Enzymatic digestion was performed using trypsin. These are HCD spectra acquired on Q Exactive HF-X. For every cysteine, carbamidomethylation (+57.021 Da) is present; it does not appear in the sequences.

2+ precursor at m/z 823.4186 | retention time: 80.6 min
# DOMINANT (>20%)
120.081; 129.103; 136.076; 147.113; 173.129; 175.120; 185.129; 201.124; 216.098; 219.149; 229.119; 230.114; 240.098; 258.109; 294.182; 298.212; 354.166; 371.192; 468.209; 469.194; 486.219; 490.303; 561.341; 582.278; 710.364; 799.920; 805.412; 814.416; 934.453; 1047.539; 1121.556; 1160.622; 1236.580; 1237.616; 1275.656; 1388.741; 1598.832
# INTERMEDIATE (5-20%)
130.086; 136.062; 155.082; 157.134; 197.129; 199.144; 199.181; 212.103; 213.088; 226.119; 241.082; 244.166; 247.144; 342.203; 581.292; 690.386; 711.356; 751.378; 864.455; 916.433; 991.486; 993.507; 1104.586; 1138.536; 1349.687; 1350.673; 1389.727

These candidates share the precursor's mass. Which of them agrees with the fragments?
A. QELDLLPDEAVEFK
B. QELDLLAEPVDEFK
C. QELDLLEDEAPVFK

C, namely QELDLLEDEAPVFK. Count the b and y ions that match: 10 for A, 10 for B and 14 for C.

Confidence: 0.99
Fragment matches: immonium F = 120.081, y1-H2O = 129.103, y1-NH3 = 130.086, y1 = 147.113, PV internal = 197.129, LD-CO internal = 201.124, VF-CO internal = 219.149, LD internal = 229.119, a2 = 230.114, b2-H2O = 240.098, b2-NH3 = 241.082, VF internal = 247.144, b2 = 258.109, y2 = 294.182, LDL internal = 342.203, b3-NH3 = 354.166, b3 = 371.192, b4-H2O = 468.209, b4-NH3 = 469.194, b4 = 486.219, y4 = 490.303, y5 = 561.341, b5-H2O = 581.292, b5-NH3 = 582.278, y6 = 690.386, y7 = 805.412, parent-H2O^2+ = 814.416, y8 = 934.453, y9 = 1047.539, b10-H2O = 1138.536, y10 = 1160.622, y11 = 1275.656, y12 = 1388.741